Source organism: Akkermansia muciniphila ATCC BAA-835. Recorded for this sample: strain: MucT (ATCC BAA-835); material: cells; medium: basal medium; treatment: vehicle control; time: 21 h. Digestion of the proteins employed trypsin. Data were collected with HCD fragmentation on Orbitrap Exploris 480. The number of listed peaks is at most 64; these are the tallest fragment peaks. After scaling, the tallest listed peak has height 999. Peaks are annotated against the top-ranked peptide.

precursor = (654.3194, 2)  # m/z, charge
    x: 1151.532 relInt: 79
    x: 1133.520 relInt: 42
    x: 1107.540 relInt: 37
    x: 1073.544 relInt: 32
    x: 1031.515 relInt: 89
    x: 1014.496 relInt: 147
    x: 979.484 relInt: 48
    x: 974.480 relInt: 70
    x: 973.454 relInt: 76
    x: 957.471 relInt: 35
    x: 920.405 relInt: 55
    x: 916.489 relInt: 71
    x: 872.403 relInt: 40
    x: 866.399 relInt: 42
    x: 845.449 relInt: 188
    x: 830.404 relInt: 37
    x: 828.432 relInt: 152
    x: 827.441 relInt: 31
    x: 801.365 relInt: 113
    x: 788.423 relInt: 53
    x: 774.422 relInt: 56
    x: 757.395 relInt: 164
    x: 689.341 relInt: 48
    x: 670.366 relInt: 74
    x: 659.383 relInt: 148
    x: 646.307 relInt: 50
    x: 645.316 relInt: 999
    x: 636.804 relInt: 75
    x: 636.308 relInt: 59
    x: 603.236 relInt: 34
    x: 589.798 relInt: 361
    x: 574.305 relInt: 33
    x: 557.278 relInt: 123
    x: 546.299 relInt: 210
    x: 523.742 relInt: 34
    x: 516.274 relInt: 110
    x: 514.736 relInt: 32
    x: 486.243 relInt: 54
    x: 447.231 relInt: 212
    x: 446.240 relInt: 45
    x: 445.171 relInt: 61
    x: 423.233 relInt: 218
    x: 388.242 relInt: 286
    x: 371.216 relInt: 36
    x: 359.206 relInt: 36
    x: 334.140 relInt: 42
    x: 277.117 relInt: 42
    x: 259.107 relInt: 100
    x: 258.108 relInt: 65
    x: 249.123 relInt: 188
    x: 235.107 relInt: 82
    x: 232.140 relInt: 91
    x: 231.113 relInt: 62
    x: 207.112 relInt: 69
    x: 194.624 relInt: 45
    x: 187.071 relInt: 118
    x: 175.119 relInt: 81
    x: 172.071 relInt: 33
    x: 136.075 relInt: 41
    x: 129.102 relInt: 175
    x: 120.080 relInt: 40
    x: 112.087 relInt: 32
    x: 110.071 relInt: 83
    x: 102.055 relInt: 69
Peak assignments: 102.055 a1 | 112.087 immonium R-NH3 | 120.080 immonium F | 175.119 y1 | 187.071 GE internal | 232.140 y2 | 249.123 a2 | 258.108 GEA internal | 259.107 b2-H2O | 277.117 b2 | 334.140 b3 | 371.216 y3-NH3 | 388.242 y3 | 423.233 y8++ | 445.171 b4-H2O | 486.243 y4-NH3 | 557.278 y5-NH3 | 574.305 y5 | 589.798 y11++ | 603.236 b6-H2O | 645.316 prec-H2O++ | 670.366 y6-NH3 | 757.395 y7-NH3 | 774.422 y7 | 827.441 y8-H2O | 828.432 y8-NH3 | 920.405 b9 | 957.471 y9-NH3 | 1014.496 y10-NH3 | 1031.515 y10 | 1133.520 b11
Best hit: EFGEASLADRGR (confidence 99%)
Formula: C54H86N18O20; Calculated mass: 1306.6266 Da; Precursor error: -1.8 ppm; Matched intensity: 61%; Backbone bonds with an ion: 9 of 11; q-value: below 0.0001; Organism: Akkermansia muciniphila; Order not fixed by the main ion series: S6-L7, A8-D9
Probable co-eluting peptide: NGSVKDTQTDAGELVSQGR [z=3] - 172.071 b2 | 447.231 y4 | 546.299 y5 | 659.383 y6 | 788.423 y7 | 830.404 b8 | 845.449 y8 | 916.489 y9